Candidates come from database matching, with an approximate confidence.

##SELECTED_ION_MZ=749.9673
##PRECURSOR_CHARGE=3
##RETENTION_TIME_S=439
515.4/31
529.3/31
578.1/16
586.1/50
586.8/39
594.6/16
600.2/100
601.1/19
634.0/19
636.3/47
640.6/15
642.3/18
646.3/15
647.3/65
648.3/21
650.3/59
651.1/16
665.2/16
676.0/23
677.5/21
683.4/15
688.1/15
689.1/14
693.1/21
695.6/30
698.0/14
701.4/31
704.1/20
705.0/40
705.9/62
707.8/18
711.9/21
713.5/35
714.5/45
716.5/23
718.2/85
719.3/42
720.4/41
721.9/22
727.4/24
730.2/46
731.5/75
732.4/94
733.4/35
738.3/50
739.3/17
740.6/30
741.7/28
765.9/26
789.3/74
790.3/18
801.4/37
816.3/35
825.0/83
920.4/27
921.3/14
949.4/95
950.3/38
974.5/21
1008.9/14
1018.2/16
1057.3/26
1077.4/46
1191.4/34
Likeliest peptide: GRSPSDC(cam)C(cam)HNQC(cam)AAGC(cam)TGPR (prob. 0.99)
Elemental formula: C83H134N34O32S4 | Calculated monoisotopic mass: 2246.8786 Da | Precursor mass error: +0.6 ppm | Cleavages seen: 10 of 19 | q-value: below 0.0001 | Protein's organism: Mus musculus | Observed mass: 2246.880 Da | Order not shown by the fragments: G1-R2, P4-D6, G15-R20
Ion assignments: b9++ (529.3); b10++ (586.1); b6 (600.2); b6 iso1 (601.1); y6 (647.3); y6 iso1 (648.3); b11++ (650.3); y7 (718.2); y7 iso1 (719.3); b12++ (730.2); b13++ (765.9); y8 (789.3); y8 iso1 (790.3); b14++ (801.4); y14++ (825.0); b8 (920.4); b8 iso1 (921.3); y9 (949.4); y9 iso1 (950.3); y17++ (974.5); y18++ (1018.2); b9 (1057.3); y10 (1077.4); y11 (1191.4)

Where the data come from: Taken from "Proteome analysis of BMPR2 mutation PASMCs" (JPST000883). Species of origin: Mus musculus. Conditions of this sample: material: pulmonary artery smooth muscle cells; genotype: BMPR2 mutant, PERK conditional knockout; treatment: hypoxia. Protease for the digest: trypsin. Recorded on Orbitrap Fusion ETD. Expect fragment mass errors of up to 0.5 m/z.